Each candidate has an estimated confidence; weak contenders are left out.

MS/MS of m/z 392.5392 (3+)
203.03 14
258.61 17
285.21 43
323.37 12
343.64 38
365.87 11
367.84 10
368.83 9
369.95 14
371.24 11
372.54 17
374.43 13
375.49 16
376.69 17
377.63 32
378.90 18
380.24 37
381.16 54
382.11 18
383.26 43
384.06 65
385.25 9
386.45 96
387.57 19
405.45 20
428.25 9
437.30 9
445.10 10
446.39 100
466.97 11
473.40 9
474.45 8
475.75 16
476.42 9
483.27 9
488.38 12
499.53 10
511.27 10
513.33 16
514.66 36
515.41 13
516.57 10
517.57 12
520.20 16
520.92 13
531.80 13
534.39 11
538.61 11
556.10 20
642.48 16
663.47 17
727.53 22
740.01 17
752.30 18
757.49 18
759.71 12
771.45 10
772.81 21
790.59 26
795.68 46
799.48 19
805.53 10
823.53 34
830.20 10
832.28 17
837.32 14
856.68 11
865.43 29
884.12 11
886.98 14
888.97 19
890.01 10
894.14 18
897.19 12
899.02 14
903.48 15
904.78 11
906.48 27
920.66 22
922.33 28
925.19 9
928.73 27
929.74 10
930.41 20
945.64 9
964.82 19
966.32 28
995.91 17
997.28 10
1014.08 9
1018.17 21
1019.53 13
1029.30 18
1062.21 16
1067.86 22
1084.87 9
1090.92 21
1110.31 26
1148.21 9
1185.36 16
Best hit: FHVEEEGK(+8)GK(+8)
Conf.: very strong, 99%
Also possible: n/a
PTMs: a heavy SILAC label on K8 and a heavy SILAC label on K10; Theoretical neutral mass: 1174.5953 Da; Error: +0.4 ppm; Matched intensity: 23%; Bond coverage: 7 of 9; Measured neutral mass: 1174.596 Da; Residues the ladder does not order: G7-G9
Fragment annotation: y8 2+ = 446.39, b6 2+ = 386.45, b3 = 384.06, b2 = 285.21, y9 3+ = 343.64, y9 2+ = 514.66, y6 = 663.47, b4 = 513.33, y5 = 534.39, b6 = 771.45, b9 2+ = 511.27, b3 isotope = 385.25

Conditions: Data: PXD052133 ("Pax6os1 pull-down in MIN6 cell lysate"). The sample was obtained from Mus musculus. Streptavidin-aptamer tagged RNA bait on streptavidin beads, incubated with SILAC MIN6 lysate (heavy: Pax6os1; light: Slc16a1 3' UTR control), biotin elution; Orbitrap Fusion LC-MS/MS. Proteins were cut into peptides with trypsin. Run on Orbitrap Fusion, fragmented with CID. Low-resolution MS/MS; allow 0.5 m/z on fragment masses.